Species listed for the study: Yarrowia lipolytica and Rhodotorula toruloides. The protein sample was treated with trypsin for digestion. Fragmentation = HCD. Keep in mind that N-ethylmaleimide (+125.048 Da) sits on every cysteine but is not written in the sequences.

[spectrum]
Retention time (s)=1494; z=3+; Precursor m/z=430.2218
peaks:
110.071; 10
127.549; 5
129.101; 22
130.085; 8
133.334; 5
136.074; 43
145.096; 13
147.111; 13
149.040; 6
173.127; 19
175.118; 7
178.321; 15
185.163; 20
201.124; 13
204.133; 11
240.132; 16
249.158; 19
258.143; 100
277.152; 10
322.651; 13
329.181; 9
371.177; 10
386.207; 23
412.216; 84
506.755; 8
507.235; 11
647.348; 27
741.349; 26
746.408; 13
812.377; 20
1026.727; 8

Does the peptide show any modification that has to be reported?
None.

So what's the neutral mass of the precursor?
(m/z − 1.00728) × 3 = 1287.644 Da.

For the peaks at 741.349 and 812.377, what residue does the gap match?
The spacing of 71.028 matches alanine (A), whose residue mass is 71.037.

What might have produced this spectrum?
LYTVAPHGSTDK (prob. 99%)

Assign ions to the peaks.
136.074 immonium Y; 741.349 y7; 129.101 y1-H2O; 812.377 y8; 249.158 a2; 322.651 y6 2+; 147.111 y1; 507.235 y5; 110.071 immonium H; 277.152 b2; 371.177 y7 2+; 130.085 y1-NH3; 506.755 y10 2+

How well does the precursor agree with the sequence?
The calculated m/z equals 430.2226; accordingly, the error equals -1.8 ppm.

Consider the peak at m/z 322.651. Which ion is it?
The m/z 322.651 peak is y6 2+, meaning the last 6 residues (HGSTDK), charge 2+.

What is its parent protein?
proteasome endopeptidase complex (AAT19DRAFT_16728, A0A2T0A456, Rhodotorula toruloides), residues 218 to 229 (not unique: other genes encoding it, 3).